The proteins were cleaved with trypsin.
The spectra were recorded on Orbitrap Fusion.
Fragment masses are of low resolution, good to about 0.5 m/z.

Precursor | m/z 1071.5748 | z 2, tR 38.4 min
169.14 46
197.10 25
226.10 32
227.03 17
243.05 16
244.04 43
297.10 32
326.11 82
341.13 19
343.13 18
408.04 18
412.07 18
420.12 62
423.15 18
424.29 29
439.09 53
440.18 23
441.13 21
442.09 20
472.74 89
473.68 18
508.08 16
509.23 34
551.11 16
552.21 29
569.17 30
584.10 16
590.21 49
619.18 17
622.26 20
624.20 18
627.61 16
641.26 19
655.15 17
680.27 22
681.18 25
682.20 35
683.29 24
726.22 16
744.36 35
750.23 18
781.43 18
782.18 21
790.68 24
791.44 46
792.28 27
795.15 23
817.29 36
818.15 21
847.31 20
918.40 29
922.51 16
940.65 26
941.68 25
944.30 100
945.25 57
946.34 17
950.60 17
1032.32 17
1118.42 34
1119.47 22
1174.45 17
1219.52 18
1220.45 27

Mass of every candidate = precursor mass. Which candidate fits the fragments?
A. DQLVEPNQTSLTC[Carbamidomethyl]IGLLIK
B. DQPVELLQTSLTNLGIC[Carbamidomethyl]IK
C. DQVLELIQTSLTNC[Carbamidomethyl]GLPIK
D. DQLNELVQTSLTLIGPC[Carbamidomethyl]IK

Answer: B

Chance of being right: 99%
Assigned peaks: y2-NH3 243.05; b2 244.04; b3 341.13; a4 412.07; y3 420.12; b4-NH3 423.15; b5-H2O 551.11; b5-NH3 552.21; b5 569.17; y5 590.21; b6 682.20; y7 817.29; y7 isotope 818.15; y8 918.40; y10 1118.42; y10 isotope 1119.47; y11 1219.52